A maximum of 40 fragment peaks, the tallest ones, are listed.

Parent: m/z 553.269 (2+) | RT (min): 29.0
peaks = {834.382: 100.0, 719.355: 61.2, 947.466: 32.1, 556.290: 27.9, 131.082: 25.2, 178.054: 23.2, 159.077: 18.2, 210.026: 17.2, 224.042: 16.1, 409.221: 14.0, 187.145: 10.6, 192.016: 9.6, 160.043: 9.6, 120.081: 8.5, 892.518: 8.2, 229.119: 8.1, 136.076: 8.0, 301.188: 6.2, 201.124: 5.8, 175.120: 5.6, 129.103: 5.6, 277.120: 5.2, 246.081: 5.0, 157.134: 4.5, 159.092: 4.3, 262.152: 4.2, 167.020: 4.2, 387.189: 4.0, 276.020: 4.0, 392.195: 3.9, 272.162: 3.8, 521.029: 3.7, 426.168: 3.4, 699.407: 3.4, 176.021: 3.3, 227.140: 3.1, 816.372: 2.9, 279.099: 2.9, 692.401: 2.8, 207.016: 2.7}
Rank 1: SAIDYFFSR - high
Elemental formula: C52H72N12O15; Calculated mass: 1104.5240 Da; Backbone bonds with an ion: 7 of 8; Measured neutral mass: 1104.523 Da; Order not shown by the fragments: S1-A2
Ion assignments: 120.081 = imm(F) | 131.082 = a(2)+ | 136.076 = imm(Y) | 159.077 = b(2)+ | 175.120 = y(1)+ | 201.124 = internal ID-CO | 229.119 = internal ID | 262.152 = y(2)+ | 272.162 = b(3)+ | 279.099 = internal DY | 387.189 = b(4)+ | 392.195 = y(3)-NH3+ | 409.221 = y(3)+ | 426.168 = internal DYF | 556.290 = y(4)+ | 719.355 = y(5)+ | 816.372 = y(6)-H2O+ | 834.382 = y(6)+ | 947.466 = y(7)+

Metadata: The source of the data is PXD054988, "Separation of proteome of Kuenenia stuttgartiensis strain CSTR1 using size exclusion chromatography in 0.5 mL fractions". The sample was sourced from Candidatus Kuenenia stuttgartensis. Protease for the digest: trypsin. Precursors were fragmented using HCD; instrument: Orbitrap Fusion.